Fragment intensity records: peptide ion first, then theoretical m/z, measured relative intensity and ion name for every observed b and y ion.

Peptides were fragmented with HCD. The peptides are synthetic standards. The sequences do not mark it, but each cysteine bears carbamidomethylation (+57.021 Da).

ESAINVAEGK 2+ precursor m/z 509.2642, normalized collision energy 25
147.113, 2.0 "y1+"
204.134, 19.0 "y2+"
217.082, 8.0 "b2+"
288.119, 9.0 "b3+"
333.177, 12.0 "y3+"
365.708, 10.0 "y7++"
401.203, 2.0 "b4+"
401.227, 4.0 "y8++"
404.214, 50.0 "y4+"
444.743, 2.0 "y9++"
503.282, 29.0 "y5+"
617.325, 100.0 "y6+"
730.409, 19.0 "y7+"
801.446, 18.0 "y8+"
888.479, 4.0 "y9+"

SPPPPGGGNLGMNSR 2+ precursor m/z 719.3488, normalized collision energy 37
175.119, 8.0 "y1+"
185.092, 43.0 "b2+"
282.145, 18.0 "b3+"
530.254, 42.0 "y11++"
564.256, 14.0 "y5+"
578.780, 100.0 "y12++"
627.306, 19.0 "y13++"
791.383, 5.0 "y7+"
905.426, 8.0 "y9+"
962.447, 26.0 "y10+"
1059.500, 80.0 "y11+"
1156.553, 60.0 "y12+"
1253.606, 74.0 "y13+"

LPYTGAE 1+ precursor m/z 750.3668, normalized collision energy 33
148.060, 14.0 "y1+"
211.144, 80.0 "b2+"
219.098, 23.0 "y2+"
276.119, 10.0 "y3+"
374.207, 55.0 "b3+"
377.167, 40.0 "y4+"
475.255, 38.0 "b4+"
532.277, 12.0 "b5+"
540.230, 21.0 "y5+"
603.314, 22.0 "b6+"
637.283, 100.0 "y6+"

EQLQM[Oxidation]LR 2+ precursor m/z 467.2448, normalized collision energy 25
175.119, 23.0 "y1+"
258.108, 23.0 "b2+"
282.152, 8.0 "y4++"
288.203, 32.0 "y2+"
338.694, 37.0 "y5++"
371.193, 3.0 "b3+"
402.723, 3.0 "y6++"
435.238, 69.0 "y3+"
563.297, 100.0 "y4+"
676.381, 92.0 "y5+"

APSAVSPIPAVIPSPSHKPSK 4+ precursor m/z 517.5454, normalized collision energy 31
147.113, 5.0 "y1+"
169.097, 57.0 "b2+"
234.145, 2.0 "y2+"
256.129, 8.0 "b3+"
298.679, 2.0 "y5++"
327.166, 10.0 "b4+"
331.198, 19.0 "y3+"
390.722, 22.0 "y7++"
426.235, 17.0 "b5+"
434.238, 7.0 "y8++"
448.926, 83.0 "y13+++"
459.293, 7.0 "y4+"
482.764, 80.0 "y9++"
513.267, 58.0 "b6+"
539.306, 24.0 "y10++"
588.840, 15.0 "y11++"
596.352, 6.0 "y5+"
610.320, 33.0 "b7+"
624.359, 18.0 "y12++"
672.885, 70.0 "y13++"
683.383, 4.0 "y6+"
723.404, 32.0 "b8+"
780.436, 24.0 "y7+"
867.468, 7.0 "y8+"
891.493, 6.0 "b10+"
964.521, 100.0 "y9+"
990.562, 3.0 "b11+"
1077.605, 9.0 "y10+"
1176.674, 3.0 "y11+"

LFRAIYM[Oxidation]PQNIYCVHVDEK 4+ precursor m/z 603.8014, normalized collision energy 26
147.113, 2.0 "y1+"
276.155, 20.0 "y2+"
382.726, 5.0 "b6++"
391.182, 5.0 "y3+"
456.244, 23.0 "b7++"
488.298, 2.0 "b4+"
490.251, 5.0 "y4+"
501.242, 35.0 "y12+++"
525.240, 10.0 "y8++"
550.253, 5.0 "y13+++"
568.800, 4.0 "b9++"
581.782, 7.0 "y9++"
601.382, 12.0 "b5+"
625.821, 3.0 "b10++"
627.310, 8.0 "y5+"
638.803, 22.0 "y10++"
682.363, 4.0 "b11++"
702.832, 3.0 "y11++"
718.015, 2.0 "y17+++"
726.378, 4.0 "y6+"
751.359, 100.0 "y12++"
764.445, 30.0 "b6+"
767.038, 2.0 "y18+++"
824.877, 3.0 "y13++"
886.409, 7.0 "y7+"
911.481, 38.0 "b7+"
1049.472, 12.0 "y8+"
1162.556, 2.0 "y9+"
1276.599, 6.0 "y10+"

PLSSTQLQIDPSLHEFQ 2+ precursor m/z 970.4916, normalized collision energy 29
147.076, 10.0 "y1+"
211.144, 32.0 "b2+"
294.145, 6.0 "y2+"
298.176, 33.0 "b3+"
385.208, 10.0 "b4+"
423.187, 1.0 "y3+"
486.256, 9.0 "b5+"
560.246, 41.0 "y4+"
614.314, 24.0 "b6+"
727.398, 23.0 "b7+"
759.402, 11.0 "b14++"
760.362, 5.0 "y6+"
823.923, 16.0 "b15++"
855.457, 22.0 "b8+"
857.415, 100.0 "y7+"
865.423, 1.0 "y15++"
897.457, 6.0 "b16++"
968.541, 17.0 "b9+"
972.442, 35.0 "y8+"
1083.568, 32.0 "b10+"
1085.526, 20.0 "y9+"
1213.585, 15.0 "y10+"
1267.653, 1.0 "b12+"
1326.669, 18.0 "y11+"
1380.737, 4.0 "b13+"
1454.727, 6.0 "y12+"
1517.796, 2.0 "b14+"
1555.775, 6.0 "y13+"
1642.807, 4.0 "y14+"
1729.839, 9.0 "y15+"

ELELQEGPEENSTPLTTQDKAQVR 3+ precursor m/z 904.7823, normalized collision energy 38
175.119, 22.0 "y1+"
243.134, 53.0 "b2+"
274.187, 8.0 "y2+"
372.177, 32.0 "b3+"
402.246, 11.0 "y3+"
473.283, 21.0 "y4+"
485.261, 3.0 "b4+"
523.783, 6.0 "y9++"
580.325, 2.0 "y10++"
601.378, 71.0 "y5+"
628.852, 15.0 "y11++"
679.375, 2.0 "y12++"
716.405, 16.0 "y6+"
844.464, 16.0 "y7+"
945.511, 26.0 "y8+"
957.482, 1.0 "y17++"
1046.559, 31.0 "y9+"
1159.643, 10.0 "y10+"
1256.696, 100.0 "y11+"
1357.743, 10.0 "y12+"
1444.775, 9.0 "y13+"
1558.818, 7.0 "y14+"
1687.861, 1.0 "y15+"

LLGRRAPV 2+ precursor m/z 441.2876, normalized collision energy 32
215.139, 100.0 "y2+"
227.175, 52.2 "b2+"
286.176, 21.7 "y3+"
298.703, 100.0 "b5++"
299.693, 8.7 "y5++"
328.204, 26.1 "y6++"
334.222, 39.1 "b6++"
382.748, 8.7 "b7++"
384.746, 34.8 "y7++"
440.298, 8.7 "b4+"
442.277, 30.4 "y4+"
596.399, 8.7 "b5+"
655.400, 17.4 "y6+"

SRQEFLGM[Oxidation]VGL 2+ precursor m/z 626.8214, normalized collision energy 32
132.102, 12.0 "y1+"
189.123, 31.0 "y2+"
244.140, 3.0 "b2+"
288.192, 20.0 "y3+"
372.199, 3.0 "b3+"
381.201, 2.0 "b6++"
409.711, 17.0 "b7++"
435.227, 2.0 "y4+"
483.229, 23.0 "b8++"
492.249, 3.0 "y5+"
501.242, 15.0 "b4+"
532.763, 2.0 "b9++"
561.274, 3.0 "b10++"
605.333, 2.0 "y6+"
648.310, 23.0 "b5+"
761.394, 44.0 "b6+"
818.416, 67.0 "b7+"
965.451, 100.0 "b8+"
1064.519, 15.0 "b9+"
1121.541, 12.0 "b10+"

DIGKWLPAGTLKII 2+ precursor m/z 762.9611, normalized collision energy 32
132.102, 3.0 "y1+"
229.118, 29.0 "b2+"
245.186, 29.0 "y2+"
286.140, 8.0 "b3+"
373.281, 47.0 "y3+"
405.729, 2.0 "b7++"
414.235, 32.0 "b4+"
441.248, 6.0 "b8++"
469.758, 3.0 "b9++"
486.365, 8.0 "y4+"
520.282, 8.0 "b10++"
587.413, 3.0 "y5+"
600.314, 60.0 "b5+"
620.395, 6.0 "y11++"
640.872, 6.0 "b12++"
644.434, 9.0 "y6+"
648.906, 18.0 "y12++"
697.414, 52.0 "b13++"
705.448, 11.0 "y13++"
713.398, 100.0 "b6+"
715.471, 4.0 "y7+"
810.451, 4.0 "b7+"
812.524, 99.0 "y8+"
881.488, 7.0 "b8+"
925.608, 27.0 "y9+"
938.509, 7.0 "b9+"
1039.557, 23.0 "b10+"
1111.687, 25.0 "y10+"
1152.641, 32.0 "b11+"
1280.736, 6.0 "b12+"
1296.804, 5.0 "y12+"

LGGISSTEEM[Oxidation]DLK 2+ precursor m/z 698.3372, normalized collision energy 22
147.113, 6.7 "y1+"
228.134, 26.7 "b3+"
260.197, 13.3 "y2+"
341.218, 46.7 "b4+"
428.250, 13.3 "b5+"
613.284, 20.0 "y11++"
641.795, 13.3 "y12++"
651.302, 13.3 "y5+"
780.344, 13.3 "y6+"
881.392, 20.0 "y7+"
968.424, 33.3 "y8+"
1055.456, 100.0 "y9+"
1136.478, 6.7 "b11+"

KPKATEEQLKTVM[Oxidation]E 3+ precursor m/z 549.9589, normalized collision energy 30
148.060, 100.0 "y1+"
226.155, 46.0 "b2+"
295.096, 59.0 "y2+"
392.714, 33.0 "b7++"
456.743, 46.0 "b8++"
526.335, 13.0 "b5+"
577.332, 27.0 "b10++"
623.307, 53.0 "y5+"
627.856, 30.0 "b11++"
655.377, 55.0 "b6+"
677.390, 68.0 "b12++"
736.391, 54.0 "y6+"
750.908, 56.0 "b13++"
760.387, 35.0 "y13++"
784.420, 40.0 "b7+"
912.479, 40.0 "b8+"
1025.563, 23.0 "b9+"